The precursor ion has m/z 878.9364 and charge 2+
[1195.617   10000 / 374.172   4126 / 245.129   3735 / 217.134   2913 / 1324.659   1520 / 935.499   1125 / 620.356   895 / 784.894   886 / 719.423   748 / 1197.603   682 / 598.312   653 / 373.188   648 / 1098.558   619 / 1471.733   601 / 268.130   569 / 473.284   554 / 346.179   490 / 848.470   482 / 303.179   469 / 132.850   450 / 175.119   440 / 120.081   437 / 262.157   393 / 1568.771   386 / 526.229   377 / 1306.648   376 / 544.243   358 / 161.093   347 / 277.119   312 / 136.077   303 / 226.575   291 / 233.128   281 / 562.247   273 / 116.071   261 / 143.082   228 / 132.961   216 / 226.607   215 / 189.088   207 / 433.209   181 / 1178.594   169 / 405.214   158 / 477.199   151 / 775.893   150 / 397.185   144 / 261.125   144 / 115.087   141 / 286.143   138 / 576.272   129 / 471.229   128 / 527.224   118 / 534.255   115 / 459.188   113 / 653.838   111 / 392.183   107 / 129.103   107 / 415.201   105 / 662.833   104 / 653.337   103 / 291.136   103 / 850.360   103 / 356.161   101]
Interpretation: STPFQ(deam)PYSEVFGIQR (confidence 0.50); else STPFQ(deam)PYSEVFGLQR (confidence 0.50)
These differ only by I and L, which have the same mass.
Neutral mass: 1755.858 Da
Fragment matches (first sequence): 120.08 -> F immonium, 136.08 -> Y immonium, 161.09 -> a2, 175.12 -> y1, 189.09 -> b2, 217.13 -> int. PF-CO, 233.13 -> int. PY-CO, 245.13 -> int. PF, 261.13 -> int. PY, 268.13 -> b3-H2O, 277.12 -> int. FQ(deam), 286.14 -> b3, 303.18 -> y2, 346.18 -> int. TPF, 374.17 -> int. PFQ(deam), 405.21 -> a4, 415.20 -> b4-H2O, 433.21 -> b4, 471.23 -> int. PFQ(deam)P, 473.28 -> y4, 477.20 -> int. Q(deam)PYS, 534.26 -> a5, 544.24 -> b5-H2O, 562.25 -> b5, 576.27 -> int. PYSEV, 598.31 -> y10++, 620.36 -> y5, 662.83 -> y11++, 719.42 -> y6, 775.89 -> y13-H2O++, 784.89 -> y13++, 848.47 -> y7, 935.50 -> y8, 1098.56 -> y9, 1178.59 -> y10-NH3, 1195.62 -> y10, 1306.65 -> y11-H2O, 1324.66 -> y11, 1471.73 -> y12, 1568.77 -> y13

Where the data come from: The sample was prepared from Arabidopsis thaliana. Thylakoid proteins reduced (TCEP), alkylated (iodoacetamide), trypsin in-solution digest, C18 desalting; nano-LC (Ultimate 3000, PepMap C18) on Orbitrap Exploris 240 with a long acetonitrile gradient; 15N metabolic labelling for turnover. The sample: strain: Col-0; genotype: wild type; treatment: 15N metabolic labelling. Proteins were digested with trypsin. For these measurements the instrument was Orbitrap Exploris 240 and fragmentation was done by HCD.